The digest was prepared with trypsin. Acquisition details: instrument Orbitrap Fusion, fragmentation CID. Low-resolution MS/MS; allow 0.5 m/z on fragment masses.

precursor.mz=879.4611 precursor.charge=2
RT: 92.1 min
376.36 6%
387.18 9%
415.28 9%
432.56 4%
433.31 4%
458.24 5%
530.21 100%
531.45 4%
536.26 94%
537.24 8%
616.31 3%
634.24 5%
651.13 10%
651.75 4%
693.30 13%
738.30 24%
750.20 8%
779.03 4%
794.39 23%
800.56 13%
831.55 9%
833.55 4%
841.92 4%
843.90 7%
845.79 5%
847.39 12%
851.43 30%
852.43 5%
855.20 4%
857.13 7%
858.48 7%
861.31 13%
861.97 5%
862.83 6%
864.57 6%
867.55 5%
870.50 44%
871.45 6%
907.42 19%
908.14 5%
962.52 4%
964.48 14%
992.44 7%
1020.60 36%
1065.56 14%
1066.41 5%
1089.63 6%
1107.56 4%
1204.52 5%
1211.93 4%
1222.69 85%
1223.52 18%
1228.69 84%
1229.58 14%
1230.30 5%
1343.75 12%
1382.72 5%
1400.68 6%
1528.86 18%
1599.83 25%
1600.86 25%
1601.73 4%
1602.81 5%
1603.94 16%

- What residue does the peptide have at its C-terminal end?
  Residue: lysine (K).

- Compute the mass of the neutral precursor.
  1756.908 Da, obtained as 2 × (m/z − 1.00728).

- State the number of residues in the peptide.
  Residues: 11.

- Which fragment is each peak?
  y(1) +K[+229.1629]	376.36
y(2) +C[+57.0215]	536.26
y(3) +D	651.13
y(4) +S	738.30
y(5) +L	851.43
y(6) +L	964.48
y(7) +T	1065.56
y(8) +Y	1228.69
y(9) +D	1343.75
b(2) +[+229.1629]-GQ	415.28
b(3) +D	530.21
b(4) +Y	693.30
b(5) +T	794.39
b(6) +L	907.42
b(7) +L	1020.60
b(8) +S	1107.56
b(9) +D	1222.69
b(10) +C[+57.0215]	1382.72
y(3)-NH3	634.24
y(5)-H2O	833.55
b(8)-H2O	1089.63
b(9)-H2O	1204.52
a(2)	387.18
a(7)	992.44
p-H2O^2+	870.50
y(2) iso1	537.24
y(5) iso1	852.43
y(7) iso1	1066.41
b(9) iso1	1223.52
y(8) iso1	1229.58

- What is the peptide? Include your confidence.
  [+229.1629]-GQDYTLLSDC[+57.0215]K[+229.1629]
Match probability: 0.99

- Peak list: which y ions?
  y1, y2, y3, y4, y5, y6, y7, y8 and y9.

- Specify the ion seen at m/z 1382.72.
  The annotation at m/z 1382.72 is b(10), which stands for the first 10 residues (GQDYTLLSDC), charge 1+.

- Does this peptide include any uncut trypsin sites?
  It has none.